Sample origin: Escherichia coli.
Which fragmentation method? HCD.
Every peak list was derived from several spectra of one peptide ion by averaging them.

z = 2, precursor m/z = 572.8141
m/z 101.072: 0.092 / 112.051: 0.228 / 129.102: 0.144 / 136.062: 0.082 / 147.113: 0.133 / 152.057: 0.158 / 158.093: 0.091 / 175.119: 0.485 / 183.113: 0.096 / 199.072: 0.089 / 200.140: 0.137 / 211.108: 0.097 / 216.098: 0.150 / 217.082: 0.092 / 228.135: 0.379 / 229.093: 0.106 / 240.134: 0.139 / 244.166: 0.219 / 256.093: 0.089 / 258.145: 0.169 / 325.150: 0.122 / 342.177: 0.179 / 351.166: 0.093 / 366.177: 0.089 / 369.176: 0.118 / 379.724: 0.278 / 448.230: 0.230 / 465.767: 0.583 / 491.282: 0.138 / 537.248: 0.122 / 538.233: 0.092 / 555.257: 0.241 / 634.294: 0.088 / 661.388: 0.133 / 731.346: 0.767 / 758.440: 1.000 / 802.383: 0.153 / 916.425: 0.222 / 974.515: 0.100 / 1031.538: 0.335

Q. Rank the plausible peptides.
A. IGSEPGLGSTVK
Confidence: 0.99

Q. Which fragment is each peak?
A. 758.440 is y8, 228.135 is GLG internal, 1031.538 is y11, 379.724 is y8++, 258.145 is b3, 129.102 is y1-H2O, 240.134 is b3-H2O, 491.282 is y5, 661.388 is y7, 147.113 is y1, 369.176 is b4-H2O, 974.515 is y10

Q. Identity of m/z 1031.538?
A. The peak at m/z 1031.538 is y11: the last 11 residues (GSEPGLGSTVK), charge 1+.

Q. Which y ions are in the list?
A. y1, y5, y7, y8, y10 and y11.

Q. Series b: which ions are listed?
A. b3.